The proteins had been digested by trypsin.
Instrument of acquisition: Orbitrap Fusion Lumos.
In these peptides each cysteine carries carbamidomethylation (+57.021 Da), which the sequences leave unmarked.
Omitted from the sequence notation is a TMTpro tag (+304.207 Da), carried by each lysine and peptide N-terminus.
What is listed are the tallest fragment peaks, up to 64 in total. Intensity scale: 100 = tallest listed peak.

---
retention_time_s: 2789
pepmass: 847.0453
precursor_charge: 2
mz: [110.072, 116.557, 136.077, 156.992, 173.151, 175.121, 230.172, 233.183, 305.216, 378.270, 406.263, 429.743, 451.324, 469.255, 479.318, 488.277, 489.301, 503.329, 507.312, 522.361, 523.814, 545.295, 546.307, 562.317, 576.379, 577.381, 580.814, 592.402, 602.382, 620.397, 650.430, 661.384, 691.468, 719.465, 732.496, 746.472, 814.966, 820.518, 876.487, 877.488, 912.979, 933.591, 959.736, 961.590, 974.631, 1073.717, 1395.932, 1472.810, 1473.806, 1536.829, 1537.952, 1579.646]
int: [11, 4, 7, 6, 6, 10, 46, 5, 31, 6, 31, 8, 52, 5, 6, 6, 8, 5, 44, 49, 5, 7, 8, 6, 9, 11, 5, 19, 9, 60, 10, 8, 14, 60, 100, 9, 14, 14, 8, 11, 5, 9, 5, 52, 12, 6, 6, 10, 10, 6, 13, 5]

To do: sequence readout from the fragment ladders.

The neutral mass calculated from the precursor m/z 847.0453 and charge 2+ is 1692.076 Da.

y ions, from the C-terminus, starting at water plus a proton (19.018):
y1 451.324: +432.306 = K(+304.21)
y2 522.361: +71.037 = A
y4 732.496: +210.135 = a gap that fits L/I + P (order open)
y6 974.631: +242.135 = a gap that fits E + L/I (order open)
Intact peptide (MH+) less the final y ion: 718.45 = a gap that this step does not resolve

Beginning at a proton (1.007), read the b ions from the N-terminus:
b1 406.263: +405.256 = T with the terminal +304.21
b2 507.312: +101.049 = T
b3 620.397: +113.085 = L/I
b4 719.465: +99.068 = V
b6 961.590: +242.125 = a gap that fits E + L/I (order open)

The steps fix TTLV[242.125 Da][210.135 Da]AK, where a mass stands for residues that they leave open. Leu and Ile weigh the same, so both are written L.

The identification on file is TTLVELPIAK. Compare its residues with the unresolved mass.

EL weighs 242.127, for the gap of 242.125.
PI weighs 210.137, for the gap of 210.135.
Whole peptide: calculated 1692.068 Da, measured 1692.076.

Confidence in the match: very strong, 99%
Labelled peaks: 305.216: tag ion, 378.270: a1, 406.263: b1, 451.324: y1, 479.318: a2, 489.301: b2-H2O, 507.312: b2, 522.361: y2, 592.402: a3, 602.382: b3-H2O, 620.397: b3, 691.468: a4, 719.465: b4, 732.496: y4, 961.590: b6, 974.631: y6